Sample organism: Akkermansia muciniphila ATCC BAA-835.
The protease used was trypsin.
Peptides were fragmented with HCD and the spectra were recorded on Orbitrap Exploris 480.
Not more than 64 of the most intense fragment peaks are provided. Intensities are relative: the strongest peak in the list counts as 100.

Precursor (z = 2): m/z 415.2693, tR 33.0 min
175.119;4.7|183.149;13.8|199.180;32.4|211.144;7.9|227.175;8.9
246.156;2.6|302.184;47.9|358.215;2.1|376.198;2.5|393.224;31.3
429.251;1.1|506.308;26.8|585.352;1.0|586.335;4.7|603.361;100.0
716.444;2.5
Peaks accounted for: {"175.119": "y1", "183.149": "int LP-CO", "199.180": "a2", "211.144": "int LP", "227.175": "b2", "246.156": "y2", "302.184": "y5²⁺", "358.215": "int PLF", "376.198": "y3-NH3", "393.224": "y3", "429.251": "int PLFA", "506.308": "y4", "586.335": "y5-NH3", "603.361": "y5", "716.444": "y6"}
Best match: ILPLFAR (99%)
PTMs: none; Monoisotopic mass: 828.5222 Da; Precursor mass error: +2.3 ppm; Backbone bonds with an ion: 6 of 6; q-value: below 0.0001; Taxon: Akkermansia muciniphila